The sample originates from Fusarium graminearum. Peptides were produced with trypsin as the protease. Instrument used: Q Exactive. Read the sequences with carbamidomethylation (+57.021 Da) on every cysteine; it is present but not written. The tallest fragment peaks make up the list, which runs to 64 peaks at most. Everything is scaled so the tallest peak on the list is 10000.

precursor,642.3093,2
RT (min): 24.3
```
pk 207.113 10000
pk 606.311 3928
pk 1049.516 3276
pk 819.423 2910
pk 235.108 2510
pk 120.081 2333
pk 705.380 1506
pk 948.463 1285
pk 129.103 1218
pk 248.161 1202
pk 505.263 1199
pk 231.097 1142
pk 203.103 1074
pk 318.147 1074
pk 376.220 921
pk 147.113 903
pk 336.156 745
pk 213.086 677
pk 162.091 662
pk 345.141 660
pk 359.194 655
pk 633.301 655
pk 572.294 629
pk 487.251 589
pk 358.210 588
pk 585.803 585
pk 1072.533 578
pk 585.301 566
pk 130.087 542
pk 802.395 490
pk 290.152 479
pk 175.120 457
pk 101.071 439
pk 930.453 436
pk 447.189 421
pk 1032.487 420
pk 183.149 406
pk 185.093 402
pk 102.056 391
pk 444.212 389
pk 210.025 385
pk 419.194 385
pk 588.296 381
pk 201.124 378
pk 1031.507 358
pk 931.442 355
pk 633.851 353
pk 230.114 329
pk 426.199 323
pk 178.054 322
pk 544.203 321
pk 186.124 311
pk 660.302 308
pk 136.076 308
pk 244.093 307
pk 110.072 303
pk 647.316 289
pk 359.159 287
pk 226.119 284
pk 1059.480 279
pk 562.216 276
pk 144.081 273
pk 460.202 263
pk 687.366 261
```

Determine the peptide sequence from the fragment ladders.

Precursor m/z 642.3093 at 2+ works out to 1282.604 Da neutral mass.

y ladder (C-terminus first), start = water + proton (19.018):
y1 147.113: +128.095 = K
y2 248.161: +101.048 = T
y3 376.220: +128.059 = Q
y4 505.263: +129.043 = E
y5 606.311: +101.048 = T
y6 705.380: +99.069 = V
y7 819.423: +114.043 = N
y8 948.463: +129.040 = E
y9 1049.516: +101.053 = T
MH+ minus the last y ion: 234.10 = tentatively A + Y, or F + S, or H + P, order unknown

b series | from N-terminus | start H+ (1.007):
b2 235.108: +234.101 = tentatively A + Y, or F + S, or H + P, order unknown
b3 336.156: +101.048 = T

The steps fix [234.101 Da]TENVTEQTK, where a mass stands for residues that they leave open.

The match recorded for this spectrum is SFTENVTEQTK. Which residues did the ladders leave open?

SF weighs 234.100, for the gap of 234.101.
The whole peptide comes to 1282.604 Da, against 1282.604 measured.

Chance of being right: 0.99
Peak labels:
147.113  y1 +K
248.161  y2 +T
376.220  y3 +Q
505.263  y4 +E
606.311  y5 +T
705.380  y6 +V
819.423  y7 +N
948.463  y8 +E
1049.516  y9 +T
235.108  b2 +SF
336.156  b3 +T
129.103  y1-18
130.087  y1-17
358.210  y3-18
359.194  y3-17
487.251  y4-18
588.296  y5-18
687.366  y6-18
802.395  y7-17
930.453  y8-18
931.442  y8-17
1031.507  y9-18
1032.487  y9-17
318.147  b3-18
447.189  b4-18
562.216  b5-17
660.302  b6-18
207.113  a2
633.301  p-18^2+
201.124  internal-VT
203.103  internal-TE-28
213.086  internal-TE-18
230.114  internal-QT
231.097  internal-TE
244.093  internal-EN
345.141  internal-TEN
359.159  internal-TEQ
444.212  internal-TENV
460.202  internal-TEQT
101.071  Q immonium
102.056  E immonium
120.081  F immonium